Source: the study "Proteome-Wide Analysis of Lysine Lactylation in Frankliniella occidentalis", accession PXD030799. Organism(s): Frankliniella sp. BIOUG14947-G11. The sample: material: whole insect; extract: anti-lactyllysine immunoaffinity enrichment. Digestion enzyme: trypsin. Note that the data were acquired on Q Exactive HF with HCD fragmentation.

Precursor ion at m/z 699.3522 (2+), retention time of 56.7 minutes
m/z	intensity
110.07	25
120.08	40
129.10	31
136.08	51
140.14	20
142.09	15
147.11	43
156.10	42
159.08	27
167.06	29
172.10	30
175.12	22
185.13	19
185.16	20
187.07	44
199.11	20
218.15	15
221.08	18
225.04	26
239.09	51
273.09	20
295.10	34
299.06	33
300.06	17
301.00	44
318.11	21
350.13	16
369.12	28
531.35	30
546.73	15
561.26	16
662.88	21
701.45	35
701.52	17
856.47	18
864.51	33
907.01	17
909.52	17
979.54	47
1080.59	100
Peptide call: DAMTDYAVK(+72.02)LAK
How sure: good
Close rivals: nothing close
Mods: lactylation on K9
Elemental formula: C61H100N14O21S
Measured neutral mass: 1396.690 Da
Order not shown by the fragments: D1-A2, A7-V8, K9-L10
Assigned peaks:
1080.59: y9
136.08: immonium Y
979.54: y8
187.07: b2
147.11: y1
701.45: y6
864.51: y7
129.10: y1-H2O
531.35: y4
159.08: a2
318.11: b3
350.13: internal-DYA
218.15: y2